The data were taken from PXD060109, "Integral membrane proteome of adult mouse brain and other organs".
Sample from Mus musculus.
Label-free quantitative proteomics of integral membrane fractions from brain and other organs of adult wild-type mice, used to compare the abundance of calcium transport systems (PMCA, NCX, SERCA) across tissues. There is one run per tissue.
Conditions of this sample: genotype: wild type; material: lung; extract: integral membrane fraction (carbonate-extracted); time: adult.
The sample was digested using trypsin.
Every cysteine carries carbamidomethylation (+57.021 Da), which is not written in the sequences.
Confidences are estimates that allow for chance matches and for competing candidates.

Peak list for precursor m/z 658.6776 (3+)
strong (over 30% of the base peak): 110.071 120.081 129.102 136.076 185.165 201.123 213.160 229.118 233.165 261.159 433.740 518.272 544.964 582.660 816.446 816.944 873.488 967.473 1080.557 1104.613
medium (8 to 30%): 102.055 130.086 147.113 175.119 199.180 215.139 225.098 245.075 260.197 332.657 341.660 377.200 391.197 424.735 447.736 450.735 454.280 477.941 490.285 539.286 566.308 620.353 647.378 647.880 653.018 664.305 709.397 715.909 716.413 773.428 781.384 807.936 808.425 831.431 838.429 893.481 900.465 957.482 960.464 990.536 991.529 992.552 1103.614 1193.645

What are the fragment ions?
mz,ion
147.113,y1
260.197,y2
838.429,y7
967.473,y8
1080.557,y9
1193.645,y10
225.098,b2
341.660,b6^2
781.384,b7
391.197,b7^2
447.736,b8^2
129.102,y1-H2O
130.086,y1-NH3
831.431,y14-NH3^2
664.305,b6-H2O
332.657,b6-H2O^2
102.055,imm. E
110.071,imm. H
120.081,imm. F

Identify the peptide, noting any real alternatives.
HSAEKEVLLEETNSFLK (confidence 0.99)